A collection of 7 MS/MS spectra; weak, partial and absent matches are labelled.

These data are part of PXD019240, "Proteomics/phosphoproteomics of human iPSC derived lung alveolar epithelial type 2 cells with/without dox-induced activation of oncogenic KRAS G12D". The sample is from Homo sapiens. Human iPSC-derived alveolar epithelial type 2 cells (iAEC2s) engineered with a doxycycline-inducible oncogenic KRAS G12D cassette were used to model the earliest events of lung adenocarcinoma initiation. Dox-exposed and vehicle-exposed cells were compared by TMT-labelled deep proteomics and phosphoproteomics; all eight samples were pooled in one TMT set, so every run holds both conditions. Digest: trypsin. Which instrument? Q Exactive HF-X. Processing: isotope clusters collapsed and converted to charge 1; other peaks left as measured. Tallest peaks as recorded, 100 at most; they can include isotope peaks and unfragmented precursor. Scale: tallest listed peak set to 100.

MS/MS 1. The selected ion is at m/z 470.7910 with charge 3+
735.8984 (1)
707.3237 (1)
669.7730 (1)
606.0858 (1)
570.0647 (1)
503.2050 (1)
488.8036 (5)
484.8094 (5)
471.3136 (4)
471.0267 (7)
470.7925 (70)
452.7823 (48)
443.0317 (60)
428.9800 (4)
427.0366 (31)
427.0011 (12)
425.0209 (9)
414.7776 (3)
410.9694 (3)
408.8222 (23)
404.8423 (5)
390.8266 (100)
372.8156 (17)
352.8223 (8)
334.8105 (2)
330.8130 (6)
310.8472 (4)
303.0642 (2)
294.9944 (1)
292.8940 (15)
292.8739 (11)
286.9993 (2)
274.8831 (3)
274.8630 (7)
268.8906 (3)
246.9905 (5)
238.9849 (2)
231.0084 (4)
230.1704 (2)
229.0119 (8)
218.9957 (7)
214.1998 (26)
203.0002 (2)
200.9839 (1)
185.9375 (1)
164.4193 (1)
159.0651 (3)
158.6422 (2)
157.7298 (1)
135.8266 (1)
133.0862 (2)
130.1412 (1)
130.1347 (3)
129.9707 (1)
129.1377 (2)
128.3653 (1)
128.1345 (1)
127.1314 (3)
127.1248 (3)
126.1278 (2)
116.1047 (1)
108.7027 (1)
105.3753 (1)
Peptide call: no confident match

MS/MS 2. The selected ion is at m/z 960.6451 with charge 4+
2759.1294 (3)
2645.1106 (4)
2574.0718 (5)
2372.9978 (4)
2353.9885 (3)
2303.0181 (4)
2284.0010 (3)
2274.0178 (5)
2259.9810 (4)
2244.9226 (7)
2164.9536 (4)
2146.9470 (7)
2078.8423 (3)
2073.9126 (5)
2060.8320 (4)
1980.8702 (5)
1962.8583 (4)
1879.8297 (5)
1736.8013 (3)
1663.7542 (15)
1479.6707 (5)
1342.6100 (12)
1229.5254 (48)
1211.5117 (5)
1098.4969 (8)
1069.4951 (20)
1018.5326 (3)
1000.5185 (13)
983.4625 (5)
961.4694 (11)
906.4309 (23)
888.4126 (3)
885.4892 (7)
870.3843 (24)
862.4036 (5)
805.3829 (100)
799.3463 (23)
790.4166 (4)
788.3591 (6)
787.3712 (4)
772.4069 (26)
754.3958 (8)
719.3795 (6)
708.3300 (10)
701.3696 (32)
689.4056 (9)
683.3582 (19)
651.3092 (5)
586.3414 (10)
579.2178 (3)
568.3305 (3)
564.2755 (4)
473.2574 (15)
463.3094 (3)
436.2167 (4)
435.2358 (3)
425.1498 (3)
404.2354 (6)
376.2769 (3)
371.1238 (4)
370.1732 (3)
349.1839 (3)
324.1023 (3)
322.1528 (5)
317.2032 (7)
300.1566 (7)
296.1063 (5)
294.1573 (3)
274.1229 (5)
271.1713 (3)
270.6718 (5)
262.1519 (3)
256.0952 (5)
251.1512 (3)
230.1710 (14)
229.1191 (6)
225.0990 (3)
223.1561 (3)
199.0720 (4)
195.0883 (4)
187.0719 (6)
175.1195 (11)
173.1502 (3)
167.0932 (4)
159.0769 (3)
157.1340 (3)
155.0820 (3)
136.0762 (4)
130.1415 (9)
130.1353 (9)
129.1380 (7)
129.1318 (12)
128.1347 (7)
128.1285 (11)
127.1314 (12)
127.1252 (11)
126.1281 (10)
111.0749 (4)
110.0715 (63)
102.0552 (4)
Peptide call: (+229.16)-SSS(+79.97)LDALDADS(+79.97)EGEGHSEPSHIC(+57.02)YTPGSQSSSR, 0.95
Annotated peaks:
805.3829: y(8)
110.0715: Imm-H
1229.5254: y(11)
701.3696: b(5)-H3PO4
772.4069: b(6)-H3PO4
870.3843: b(6)
906.4309: y(9)
799.3463: b(5)
1069.4951: y(10)
473.2574: b(3)-H3PO4
1663.7542: y(15)
230.1710: whole tag
1000.5185: b(8)-H3PO4
129.1318: reporter
127.1314: reporter
1342.6100: y(12)
127.1252: reporter
175.1195: y(1)
128.1285: reporter
708.3300: y(7)
126.1281: reporter
586.3414: b(4)-H3PO4
130.1415: reporter
130.1353: reporter
1098.4969: b(8)
129.1380: reporter
300.1566: int(LDA)
317.2032: b(1)
128.1347: reporter
885.4892: b(7)-H3PO4
788.3591: y(8)-NH3
187.0719: int(DA)
229.1191: int(LD)
404.2354: b(2)
651.3092: y(6)
1479.6707: y(13)
296.1063: int(C(+57.02)Y-CO)
1879.8297: y(17)
2073.9126: y(19)
1211.5117: y(11)-H2O
322.1528: int(PSH)
983.4625: b(7)
274.1229: int(IC(+57.02))
787.3712: y(8)-H2O
436.2167: y(4)
195.0883: int(GH)
111.0749: Imm-H 13C
102.0552: Imm-E
136.0762: Imm-Y
167.0932: int(GH-CO)
564.2755: y(5)
2259.9810: y(21)
262.1519: y(2)
425.1498: int(C(+57.02)YT)
2759.1294: y(26)-H3PO4
159.0769: int(DA-CO)
223.1561: int(HI-CO)
888.4126: y(9)-H2O
2078.8423: b(18)-H3PO4
251.1512: int(HI)
435.2358: int(PSHI)
349.1839: y(3)
370.1732: int(PGSQ)
225.0990: int(HS)
324.1023: int(C(+57.02)Y)
155.0820: int(PG)

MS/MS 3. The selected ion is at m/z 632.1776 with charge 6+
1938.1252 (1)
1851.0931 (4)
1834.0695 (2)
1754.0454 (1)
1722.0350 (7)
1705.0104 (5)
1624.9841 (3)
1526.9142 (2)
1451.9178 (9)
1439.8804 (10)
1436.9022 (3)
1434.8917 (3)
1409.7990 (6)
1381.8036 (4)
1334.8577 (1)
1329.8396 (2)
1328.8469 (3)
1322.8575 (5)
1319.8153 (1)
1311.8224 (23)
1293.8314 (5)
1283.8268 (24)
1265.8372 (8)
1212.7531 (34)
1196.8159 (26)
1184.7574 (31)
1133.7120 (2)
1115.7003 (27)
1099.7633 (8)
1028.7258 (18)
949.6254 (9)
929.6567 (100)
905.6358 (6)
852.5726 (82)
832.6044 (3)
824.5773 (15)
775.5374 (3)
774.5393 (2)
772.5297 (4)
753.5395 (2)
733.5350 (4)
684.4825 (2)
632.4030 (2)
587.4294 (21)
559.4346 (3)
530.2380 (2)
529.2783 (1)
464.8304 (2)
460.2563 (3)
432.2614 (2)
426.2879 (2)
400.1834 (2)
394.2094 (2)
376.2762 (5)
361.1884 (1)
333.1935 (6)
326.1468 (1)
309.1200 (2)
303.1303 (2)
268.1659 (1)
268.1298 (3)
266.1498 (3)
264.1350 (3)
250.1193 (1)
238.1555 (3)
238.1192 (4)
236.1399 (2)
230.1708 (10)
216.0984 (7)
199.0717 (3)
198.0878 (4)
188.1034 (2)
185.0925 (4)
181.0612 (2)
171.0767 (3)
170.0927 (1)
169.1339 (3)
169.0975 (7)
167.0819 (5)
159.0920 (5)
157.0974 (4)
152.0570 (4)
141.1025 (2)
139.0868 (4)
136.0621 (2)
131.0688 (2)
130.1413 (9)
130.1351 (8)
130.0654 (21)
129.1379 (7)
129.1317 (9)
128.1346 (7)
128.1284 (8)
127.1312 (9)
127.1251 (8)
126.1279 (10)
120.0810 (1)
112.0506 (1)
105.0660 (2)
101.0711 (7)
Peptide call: (+229.16)-K(+229.16)PPAPPS(+79.97)PVQSQSPSTNWS(+79.97)PAVPVK(+229.16)K(+229.16), 0.85; or (+229.16)-K(+229.16)PPAPPS(+79.97)PVQSQSPS(+79.97)TNWSPAVPVK(+229.16)K(+229.16), 0.05
Same sequence; the site is what is uncertain.
Annotated peaks under the best match:
929.6567: y(4)
852.5726: b(4)
1212.7531: b(8)-H3PO4
1115.7003: b(7)-H3PO4
1196.8159: y(7)
1311.8224: b(9)-H3PO4
587.4294: b(1)
1028.7258: y(5)
824.5773: a(4)
1439.8804: b(10)-H3PO4
126.1279: reporter
230.1708: whole tag
130.1413: reporter
127.1312: reporter
1451.9178: y(9)-H3PO4
949.6254: b(5)
129.1317: reporter
1265.8372: y(8)-H3PO4
130.1351: reporter
127.1251: reporter
128.1284: reporter
1099.7633: y(6)
216.0984: int(QS)
129.1379: reporter
169.0975: int(PA)
101.0711: Imm-Q
128.1346: reporter
1409.7990: b(9)
167.0819: int(SP-H2O)
159.0920: Imm-W
376.2762: y(1)
198.0878: int(QS-H2O)
1851.0931: y(13)-H3PO4
185.0925: int(SP)
157.0974: int(SP-CO)
1381.8036: a(9)
733.5350: y(2)
559.4346: a(1)
266.1498: int(PPA)
832.6044: y(3)
460.2563: int(PPAPP)
400.1834: int(SQSP)
141.1025: int(PA-CO)
684.4825: b(2)
303.1303: int(SQS)
753.5395: a(3)
188.1034: int(QS-CO)
1526.9142: b(11)-H3PO4
268.1659: int(PAV)
1938.1252: y(14)-H3PO4
1754.0454: y(12)-H3PO4

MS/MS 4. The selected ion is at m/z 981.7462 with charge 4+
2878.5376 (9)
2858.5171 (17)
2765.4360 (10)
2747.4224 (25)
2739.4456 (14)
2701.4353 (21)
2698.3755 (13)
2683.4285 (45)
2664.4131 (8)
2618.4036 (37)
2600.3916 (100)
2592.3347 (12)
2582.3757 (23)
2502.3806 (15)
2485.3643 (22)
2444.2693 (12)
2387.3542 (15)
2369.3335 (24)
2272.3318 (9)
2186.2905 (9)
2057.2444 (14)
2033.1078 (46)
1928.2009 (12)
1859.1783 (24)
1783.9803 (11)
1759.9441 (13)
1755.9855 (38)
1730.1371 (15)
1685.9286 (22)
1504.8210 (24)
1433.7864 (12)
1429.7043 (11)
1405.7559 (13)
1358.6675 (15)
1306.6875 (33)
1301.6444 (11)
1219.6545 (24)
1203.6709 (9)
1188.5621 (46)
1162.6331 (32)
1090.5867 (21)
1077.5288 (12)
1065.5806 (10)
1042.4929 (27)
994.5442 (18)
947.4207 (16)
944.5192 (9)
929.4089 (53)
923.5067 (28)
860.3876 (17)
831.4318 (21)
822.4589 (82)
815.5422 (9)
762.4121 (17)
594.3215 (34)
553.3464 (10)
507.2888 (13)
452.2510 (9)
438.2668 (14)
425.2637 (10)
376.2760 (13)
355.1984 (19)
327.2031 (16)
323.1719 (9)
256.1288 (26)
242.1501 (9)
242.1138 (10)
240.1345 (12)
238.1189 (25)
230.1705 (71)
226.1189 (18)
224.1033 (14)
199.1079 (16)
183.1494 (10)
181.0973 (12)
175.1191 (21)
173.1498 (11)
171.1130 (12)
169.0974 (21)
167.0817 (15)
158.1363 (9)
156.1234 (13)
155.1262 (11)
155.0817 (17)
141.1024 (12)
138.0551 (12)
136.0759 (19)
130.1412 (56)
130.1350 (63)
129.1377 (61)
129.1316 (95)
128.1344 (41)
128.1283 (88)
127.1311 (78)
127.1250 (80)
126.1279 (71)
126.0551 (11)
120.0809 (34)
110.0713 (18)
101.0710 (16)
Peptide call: (+229.16)-AHSS(+79.97)PASLQLGAVS(+79.97)PGTLTPTGVVSGPAATPTAQHLR, 0.35; or (+229.16)-AHS(+79.97)SPASLQLGAVS(+79.97)PGTLTPTGVVSGPAATPTAQHLR, 0.30; or (+229.16)-AHSS(+79.97)PASLQLGAVSPGTLT(+79.97)PTGVVSGPAATPTAQHLR, 0.15; or (+229.16)-AHS(+79.97)SPASLQLGAVSPGTLT(+79.97)PTGVVSGPAATPTAQHLR, 0.10
Same sequence; the site is what is uncertain.
Annotated peaks under the best match:
129.1316: reporter
128.1283: reporter
822.4589: y(7)
127.1250: reporter
127.1311: reporter
126.1279: reporter
230.1705: whole tag
130.1350: reporter
129.1377: reporter
130.1412: reporter
929.4089: b(7)-H2O
1188.5621: b(9)
128.1344: reporter
594.3215: b(4)-H3PO4
1306.6875: y(13)
1162.6331: y(11)
923.5067: y(8)
1042.4929: b(8)-H2O
256.1288: int(PAS)
238.1189: int(PAS-H2O)
1504.8210: y(15)
1219.6545: y(12)
175.1191: y(1)
1090.5867: b(9)-H3PO4
355.1984: int(PTGV)
226.1189: int(GPA)
110.0713: Imm-H
994.5442: y(9)
762.4121: b(6)-H3PO4
860.3876: b(6)
947.4207: b(7)
101.0710: Imm-Q
1358.6675: b(11)
224.1033: int(SGP-H2O)
438.2668: b(2)
1759.9441: y(18)
1405.7559: y(14)
507.2888: b(3)-H2O
240.1345: int(PAA)
1429.7043: b(12)
1301.6444: b(10)
242.1138: int(SGP)
425.2637: y(3)
1065.5806: y(10)
242.1501: int(LGA)
1203.6709: b(10)-H3PO4

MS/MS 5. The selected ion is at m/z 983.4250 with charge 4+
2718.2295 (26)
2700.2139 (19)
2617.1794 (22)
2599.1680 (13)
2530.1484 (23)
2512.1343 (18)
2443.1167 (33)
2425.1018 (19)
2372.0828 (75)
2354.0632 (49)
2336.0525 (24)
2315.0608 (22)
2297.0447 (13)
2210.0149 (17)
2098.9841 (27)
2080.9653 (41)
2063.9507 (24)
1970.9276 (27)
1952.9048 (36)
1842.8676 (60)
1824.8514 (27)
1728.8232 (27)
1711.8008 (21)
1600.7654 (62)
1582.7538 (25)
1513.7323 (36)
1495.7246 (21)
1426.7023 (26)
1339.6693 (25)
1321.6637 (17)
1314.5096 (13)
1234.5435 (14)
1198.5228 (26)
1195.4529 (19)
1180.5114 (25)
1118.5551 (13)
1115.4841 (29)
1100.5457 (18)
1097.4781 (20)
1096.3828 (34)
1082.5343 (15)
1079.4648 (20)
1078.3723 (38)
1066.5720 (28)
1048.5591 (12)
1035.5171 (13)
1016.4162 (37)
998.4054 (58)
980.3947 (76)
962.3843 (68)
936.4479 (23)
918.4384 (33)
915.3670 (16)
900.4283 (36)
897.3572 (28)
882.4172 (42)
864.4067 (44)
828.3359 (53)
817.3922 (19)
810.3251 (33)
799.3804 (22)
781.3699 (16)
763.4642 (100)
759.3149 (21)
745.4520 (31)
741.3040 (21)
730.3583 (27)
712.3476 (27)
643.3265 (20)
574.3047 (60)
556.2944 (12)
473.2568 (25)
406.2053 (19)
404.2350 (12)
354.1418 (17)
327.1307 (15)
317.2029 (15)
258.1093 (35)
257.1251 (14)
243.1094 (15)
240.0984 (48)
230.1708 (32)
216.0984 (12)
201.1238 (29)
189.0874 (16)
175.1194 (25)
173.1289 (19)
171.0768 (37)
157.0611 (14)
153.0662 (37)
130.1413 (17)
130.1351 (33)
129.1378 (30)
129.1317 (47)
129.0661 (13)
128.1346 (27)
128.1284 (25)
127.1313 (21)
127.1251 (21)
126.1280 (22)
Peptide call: (+229.16)-SSS(+79.97)TSS(+79.97)STVTSSAGSEQQNQSSSGSESTDK(+229.16)GSSR, 0.55; or (+229.16)-SSS(+79.97)TS(+79.97)SSTVTSSAGSEQQNQSSSGSESTDK(+229.16)GSSR, 0.15; or (+229.16)-SSS(+79.97)TSSS(+79.97)TVTSSAGSEQQNQSSSGSESTDK(+229.16)GSSR, 0.05; or (+229.16)-SSS(+79.97)TSSSTVTSS(+79.97)AGSEQQNQSSSGSESTDK(+229.16)GSSR, 0.05
Same sequence; the site is what is uncertain.
Annotated peaks under the best match:
763.4642: y(5)
2372.0828: y(21)
1600.7654: y(14)
574.3047: b(4)-H3PO4
1842.8676: y(16)
828.3359: b(6)-H3PO4
2354.0632: y(21)-H2O
240.0984: int(EQ-H2O)
129.1317: reporter
2080.9653: y(18)-H2O
171.0768: int(TS-H2O)
1016.4162: b(8)-H3PO4
1952.9048: y(17)-H2O
1513.7323: y(13)
258.1093: int(EQ)
1096.3828: b(8)-H2O
2443.1167: y(22)
130.1351: reporter
230.1708: whole tag
745.4520: y(5)-H2O
129.1378: reporter
201.1238: int(TV)
1115.4841: b(9)-H3PO4
1066.5720: y(8)
1824.8514: y(16)-H2O
1970.9276: y(17)
2098.9841: y(18)
1728.8232: y(15)
128.1346: reporter
1426.7023: y(12)
2718.2295: y(25)
128.1284: reporter
473.2568: b(3)-H3PO4
1582.7538: y(14)-H2O
1339.6693: y(11)
175.1194: y(1)
2530.1484: y(23)
126.1280: reporter
2617.1794: y(24)
2315.0608: y(20)
759.3149: b(5)
127.1313: reporter
741.3040: b(5)-H2O
127.1251: reporter
1711.8008: y(15)-NH3
1495.7246: y(13)-H2O
1195.4529: b(9)-H2O
2425.1018: y(22)-H2O
406.2053: y(4)
173.1289: int(TV-CO)
2700.2139: y(25)-H2O
2512.1343: y(23)-H2O
1321.6637: y(11)-H2O
130.1413: reporter
2210.0149: y(19)-H2O
915.3670: b(7)-H3PO4
189.0874: int(TS)
317.2029: b(1)
243.1094: int(QN)
257.1251: int(QQ)
2297.0447: y(20)-H2O
129.0661: int(AG)
2599.1680: y(24)-H2O
1314.5096: b(10)
1048.5591: y(8)-H2O
404.2350: b(2)
216.0984: int(QS)

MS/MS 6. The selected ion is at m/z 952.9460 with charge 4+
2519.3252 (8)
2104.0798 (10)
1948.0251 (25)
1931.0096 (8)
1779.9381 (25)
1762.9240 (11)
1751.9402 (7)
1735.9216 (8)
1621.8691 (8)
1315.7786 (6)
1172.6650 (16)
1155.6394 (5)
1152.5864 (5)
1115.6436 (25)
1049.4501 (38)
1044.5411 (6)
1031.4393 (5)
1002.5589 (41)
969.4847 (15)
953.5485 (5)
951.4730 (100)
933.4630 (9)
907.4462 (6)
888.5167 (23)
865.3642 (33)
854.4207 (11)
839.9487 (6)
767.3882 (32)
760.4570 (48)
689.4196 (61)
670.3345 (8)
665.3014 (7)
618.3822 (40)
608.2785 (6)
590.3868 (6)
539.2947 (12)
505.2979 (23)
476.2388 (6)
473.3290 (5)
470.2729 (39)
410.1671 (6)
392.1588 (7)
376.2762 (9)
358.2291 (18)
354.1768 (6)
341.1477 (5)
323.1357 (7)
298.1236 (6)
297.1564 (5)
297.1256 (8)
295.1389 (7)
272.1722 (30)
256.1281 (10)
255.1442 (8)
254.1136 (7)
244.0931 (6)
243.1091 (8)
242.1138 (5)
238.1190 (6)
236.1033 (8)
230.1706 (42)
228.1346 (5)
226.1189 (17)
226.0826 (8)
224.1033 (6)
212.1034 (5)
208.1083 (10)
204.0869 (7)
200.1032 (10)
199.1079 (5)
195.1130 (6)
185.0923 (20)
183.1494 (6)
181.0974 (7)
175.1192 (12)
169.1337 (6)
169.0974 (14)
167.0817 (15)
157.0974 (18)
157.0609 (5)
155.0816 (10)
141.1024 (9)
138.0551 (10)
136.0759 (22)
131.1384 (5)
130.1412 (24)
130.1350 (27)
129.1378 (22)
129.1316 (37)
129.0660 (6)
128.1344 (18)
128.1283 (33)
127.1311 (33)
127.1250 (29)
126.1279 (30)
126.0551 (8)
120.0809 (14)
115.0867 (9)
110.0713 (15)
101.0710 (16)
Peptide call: (+229.16)-QFIAAQNLGPASGHGTPASS(+79.97)PSSSSLPSPMS(+79.97)PTPR, 0.45; or (+229.16)-QFIAAQNLGPASGHGTPASSPSSSS(+79.97)LPSPMS(+79.97)PTPR, 0.15; or (+229.16)-QFIAAQNLGPASGHGTPAS(+79.97)SPSSSSLPSPMS(+79.97)PTPR, 0.15; or (+229.16)-QFIAAQNLGPASGHGTPASSPSSS(+79.97)SLPSPMS(+79.97)PTPR, 0.10
Same sequence; the site is what is uncertain.
Annotated peaks under the best match:
689.4196: b(4)
760.4570: b(5)
230.1706: whole tag
1002.5589: b(7)
618.3822: b(3)
470.2729: y(4)
1049.4501: y(9)
129.1316: reporter
865.3642: y(7)
128.1283: reporter
127.1311: reporter
767.3882: y(7)-H3PO4
126.1279: reporter
272.1722: y(2)
127.1250: reporter
130.1350: reporter
1779.9381: b(16)
1115.6436: b(8)
1948.0251: b(18)
130.1412: reporter
505.2979: b(2)
888.5167: b(6)
129.1378: reporter
185.0923: int(PS)
157.0974: int(PS-CO)
358.2291: b(1)
128.1344: reporter
226.1189: int(GPA)
1172.6650: b(9)
101.0710: Imm-Q
110.0713: Imm-H
167.0817: int(PS-H2O)
169.0974: int(PA)
120.0809: Imm-F
175.1192: y(1)
539.2947: y(5)-H3PO4
854.4207: y(8)-H3PO4
1762.9240: b(16)-NH3
2104.0798: b(20)-H3PO4
200.1032: int(AQ)
155.0816: int(GP)
256.1281: int(PAS)
141.1024: int(PA-CO)
1931.0096: b(18)-NH3
1621.8691: b(14)
670.3345: y(6)-H3PO4
255.1442: y(2)-NH3
243.1091: int(QN)
1751.9402: a(16)
181.0974: int(TP-H2O)
590.3868: a(3)
238.1190: int(PAS-H2O)
839.9487: b(15)++
476.2388: y(9)-H3PO4++
228.1346: int(NL)
1031.4393: y(9)-H2O
1155.6394: b(9)-NH3
199.1079: int(TP)
131.1384: reporter

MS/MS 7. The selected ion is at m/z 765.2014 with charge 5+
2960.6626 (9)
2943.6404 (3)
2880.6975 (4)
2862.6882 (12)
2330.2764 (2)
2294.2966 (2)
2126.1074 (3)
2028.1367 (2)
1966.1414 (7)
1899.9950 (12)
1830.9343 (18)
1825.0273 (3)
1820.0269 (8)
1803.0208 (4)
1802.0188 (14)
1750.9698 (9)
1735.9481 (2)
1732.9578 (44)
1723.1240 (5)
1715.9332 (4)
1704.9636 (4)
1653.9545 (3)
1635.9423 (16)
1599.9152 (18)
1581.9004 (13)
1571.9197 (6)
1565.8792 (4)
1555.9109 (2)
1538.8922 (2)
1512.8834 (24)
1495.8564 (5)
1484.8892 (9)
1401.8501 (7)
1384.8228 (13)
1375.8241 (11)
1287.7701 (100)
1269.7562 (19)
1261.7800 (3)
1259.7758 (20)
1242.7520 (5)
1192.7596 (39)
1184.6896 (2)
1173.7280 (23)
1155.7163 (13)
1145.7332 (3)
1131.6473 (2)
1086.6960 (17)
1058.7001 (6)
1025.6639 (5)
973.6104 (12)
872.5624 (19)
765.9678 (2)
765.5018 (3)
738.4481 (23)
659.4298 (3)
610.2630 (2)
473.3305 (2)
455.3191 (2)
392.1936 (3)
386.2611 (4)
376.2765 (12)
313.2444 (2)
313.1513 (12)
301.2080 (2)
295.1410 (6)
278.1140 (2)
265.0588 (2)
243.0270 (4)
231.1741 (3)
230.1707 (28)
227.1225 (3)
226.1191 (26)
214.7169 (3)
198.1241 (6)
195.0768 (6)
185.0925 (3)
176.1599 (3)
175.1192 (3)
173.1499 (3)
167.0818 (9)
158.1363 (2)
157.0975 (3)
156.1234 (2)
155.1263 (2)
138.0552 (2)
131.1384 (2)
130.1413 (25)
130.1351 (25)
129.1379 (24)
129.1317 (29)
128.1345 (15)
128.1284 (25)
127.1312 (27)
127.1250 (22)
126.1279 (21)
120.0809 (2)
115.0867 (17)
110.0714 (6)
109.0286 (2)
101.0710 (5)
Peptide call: (+229.16)-AVK(+229.16)DTLSNPQSPQPS(+79.97)PYNS(+79.97)PK(+229.16)PQHK(+229.16), 0.95
Annotated peaks:
1287.7701: b(8)
1192.7596: y(6)
129.1317: reporter
230.1707: whole tag
127.1312: reporter
226.1191: int(PQ)
130.1351: reporter
130.1413: reporter
128.1284: reporter
1512.8834: b(10)
129.1379: reporter
1173.7280: b(7)
738.4481: y(4)
127.1250: reporter
126.1279: reporter
1259.7758: a(8)
872.5624: b(4)
1269.7562: b(8)-H2O
1599.9152: b(11)
1086.6960: b(6)
1635.9423: y(10)-H3PO4
128.1345: reporter
1155.7163: b(7)-H2O
1384.8228: b(9)
1581.9004: b(11)-H2O
376.2765: y(1)
1899.9950: y(12)-H3PO4
973.6104: b(5)
313.1513: int(PQS)
1375.8241: y(8)-H3PO4
1484.8892: a(10)
167.0818: int(SP-H2O)
198.1241: int(PQ-CO)
295.1410: int(PQS-H2O)
110.0714: Imm-H
1571.9197: a(11)
1058.7001: a(6)
1495.8564: b(10)-NH3
101.0710: Imm-Q
1825.0273: b(13)
227.1225: int(PQ) 13C
185.0925: int(SP)
1145.7332: a(7)
157.0975: int(SP-CO)
231.1741: whole tag 13C
1261.7800: y(7)-H3PO4
455.3191: int(PK(+229.16))
1538.8922: y(9)-H3PO4
301.2080: b(1)
131.1384: reporter
278.1140: int(YN)
265.0588: int(PS(+79.97))